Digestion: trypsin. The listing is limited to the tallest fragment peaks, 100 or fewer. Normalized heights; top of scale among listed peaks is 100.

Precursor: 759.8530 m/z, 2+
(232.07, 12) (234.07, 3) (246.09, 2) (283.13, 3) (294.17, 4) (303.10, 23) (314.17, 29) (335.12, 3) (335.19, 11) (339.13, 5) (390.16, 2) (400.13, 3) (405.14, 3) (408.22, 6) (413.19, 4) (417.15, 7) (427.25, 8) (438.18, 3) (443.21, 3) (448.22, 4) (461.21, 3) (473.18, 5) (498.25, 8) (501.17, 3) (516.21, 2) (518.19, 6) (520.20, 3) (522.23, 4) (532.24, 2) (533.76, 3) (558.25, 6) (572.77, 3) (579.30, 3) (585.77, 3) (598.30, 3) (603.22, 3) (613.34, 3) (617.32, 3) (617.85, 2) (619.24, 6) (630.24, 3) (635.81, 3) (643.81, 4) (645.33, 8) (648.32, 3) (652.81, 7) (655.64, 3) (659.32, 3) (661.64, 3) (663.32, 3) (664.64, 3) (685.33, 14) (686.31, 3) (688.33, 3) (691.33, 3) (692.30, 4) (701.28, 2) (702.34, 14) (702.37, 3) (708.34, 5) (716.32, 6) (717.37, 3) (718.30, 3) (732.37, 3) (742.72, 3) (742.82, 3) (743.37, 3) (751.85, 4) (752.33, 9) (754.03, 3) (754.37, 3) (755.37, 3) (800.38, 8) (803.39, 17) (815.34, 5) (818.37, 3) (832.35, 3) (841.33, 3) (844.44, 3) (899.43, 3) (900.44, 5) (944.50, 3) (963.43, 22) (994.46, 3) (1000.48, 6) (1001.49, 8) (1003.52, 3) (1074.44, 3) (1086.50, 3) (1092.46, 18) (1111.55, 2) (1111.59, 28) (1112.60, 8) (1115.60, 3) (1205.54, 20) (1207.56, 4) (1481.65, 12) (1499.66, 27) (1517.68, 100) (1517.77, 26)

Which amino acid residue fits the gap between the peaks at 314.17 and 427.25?
The difference is 113.08, which corresponds to leucine or isoleucine (L/I), residue mass 113.08.

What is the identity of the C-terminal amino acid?
That is lysine (K).

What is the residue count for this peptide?
13 amino acid residues.

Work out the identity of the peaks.
b(3)+ (314.17), y(3)+ (335.19), b(4)+ (427.25), y(4)+ (498.25), y(11)-H2O++ (643.81), y(5)+ (645.33), y(11)++ (652.81), a(6)+ (688.33), y(6)+ (702.34), b(6)+ (716.32), y(7)+ (803.39), y(8)+ (963.43), y(9)-H2O+ (1074.44), y(9)+ (1092.46), y(10)+ (1205.54)

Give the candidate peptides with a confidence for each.
DVVLEC[+57.0215]TGFYTSK
Estimated confidence: 99%
Not ruled out: none close

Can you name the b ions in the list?
b3, b4 and b6.

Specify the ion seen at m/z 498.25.
m/z 498.25 corresponds to y(4)+, i.e. the last 4 residues (YTSK), charge 1+.

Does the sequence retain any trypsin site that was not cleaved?
No, none.

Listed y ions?
y3, y4, y5, y6, y7, y8, y9, y10 and y11.